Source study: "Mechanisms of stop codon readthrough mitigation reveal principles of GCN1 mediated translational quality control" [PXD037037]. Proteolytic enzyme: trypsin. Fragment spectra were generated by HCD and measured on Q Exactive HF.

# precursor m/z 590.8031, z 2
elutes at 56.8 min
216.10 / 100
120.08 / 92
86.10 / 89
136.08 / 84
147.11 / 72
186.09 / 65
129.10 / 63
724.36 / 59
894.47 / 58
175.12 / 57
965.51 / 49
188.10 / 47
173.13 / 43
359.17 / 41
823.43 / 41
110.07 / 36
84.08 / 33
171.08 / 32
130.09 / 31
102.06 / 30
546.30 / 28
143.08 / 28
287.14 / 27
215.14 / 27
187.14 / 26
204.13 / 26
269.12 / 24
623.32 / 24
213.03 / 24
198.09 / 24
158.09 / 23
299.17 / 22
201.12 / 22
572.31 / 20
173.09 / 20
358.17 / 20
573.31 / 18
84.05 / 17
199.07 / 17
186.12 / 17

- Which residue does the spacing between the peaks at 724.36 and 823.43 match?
  The difference is 99.07, which corresponds to valine (V), residue mass 99.07.

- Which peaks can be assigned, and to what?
  175.12,y1 +R
623.32,y5
724.36,y6 +T
823.43,y7 +V
894.47,y8 +A
965.51,y9 +A
216.10,b2 +NT
287.14,b3 +A
358.17,b4 +A
158.09,y1-NH3
198.09,b2-H2O
199.07,b2-NH3
269.12,b3-H2O
188.10,a2
143.08,int AA
173.09,int TA
173.13,int VT-CO
201.12,int VT
84.05,immonium E-H2O
102.06,immonium E
120.08,immonium F

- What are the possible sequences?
  1. NTAAVTFETAR | confident

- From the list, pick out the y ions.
  y1, y5, y6, y7, y8 and y9.

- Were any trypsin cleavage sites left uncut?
  Missed sites: 0.

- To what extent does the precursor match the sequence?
  Using the theoretical m/z of 590.8015, one obtains an error of +2.7 ppm.

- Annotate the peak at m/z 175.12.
  m/z 175.12, ion y1, the last residue (R), charge 1+.